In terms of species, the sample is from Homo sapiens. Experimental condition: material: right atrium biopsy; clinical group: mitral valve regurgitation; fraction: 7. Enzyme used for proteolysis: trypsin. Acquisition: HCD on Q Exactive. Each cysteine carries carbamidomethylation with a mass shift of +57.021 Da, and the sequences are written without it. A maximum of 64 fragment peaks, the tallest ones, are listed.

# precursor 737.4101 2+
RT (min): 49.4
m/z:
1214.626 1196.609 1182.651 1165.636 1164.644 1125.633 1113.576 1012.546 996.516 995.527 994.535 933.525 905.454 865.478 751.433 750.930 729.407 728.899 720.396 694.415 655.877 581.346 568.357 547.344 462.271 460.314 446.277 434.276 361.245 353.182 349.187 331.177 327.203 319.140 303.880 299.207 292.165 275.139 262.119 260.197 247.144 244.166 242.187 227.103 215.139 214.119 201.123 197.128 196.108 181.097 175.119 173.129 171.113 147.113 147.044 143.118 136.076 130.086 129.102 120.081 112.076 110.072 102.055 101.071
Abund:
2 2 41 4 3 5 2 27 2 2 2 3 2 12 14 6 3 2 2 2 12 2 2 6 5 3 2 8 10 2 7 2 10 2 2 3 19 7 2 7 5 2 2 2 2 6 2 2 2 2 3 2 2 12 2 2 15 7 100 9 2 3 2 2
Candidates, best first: {"YKGIFNGFSVTLK": "99%"}
Monoisotopic mass: 1472.8028 Da
Backbone bonds with an ion: 12 of 12
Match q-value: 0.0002
Source protein: Solute carrier family 25 member 3 (SLC25A3, Q00325)
Neutral mass: 1472.806 Da
Order taken from the database: none
Fragment ions: {"147.11": "y1", "260.20": "y2", "361.25": "y3", "460.31": "y4", "547.34": "y5", "694.42": "y6", "751.43": "y7", "865.48": "y8", "1012.55": "y9", "1125.63": "y10", "1182.65": "y11", "655.88": "y12++", "292.17": "b2", "349.19": "b3", "462.27": "b4", "1113.58": "b10", "1214.63": "b11", "129.10": "y1-H2O", "130.09": "y1-NH3", "242.19": "y2-H2O", "994.54": "y9-H2O", "995.53": "y9-NH3", "1164.64": "y11-H2O", "1165.64": "y11-NH3", "275.14": "b2-NH3", "331.18": "b3-H2O", "1196.61": "b11-H2O", "434.28": "a4", "728.90": "parent-NH3++", "143.12": "internal GI-CO", "171.11": "internal GI", "173.13": "internal VT-CO", "197.13": "internal TL-H2O", "201.12": "internal VT", "215.14": "internal TL", "262.12": "internal FN", "299.21": "internal KGI", "319.14": "internal FNG", "446.28": "internal KGIF", "120.08": "imm F", "136.08": "imm Y"}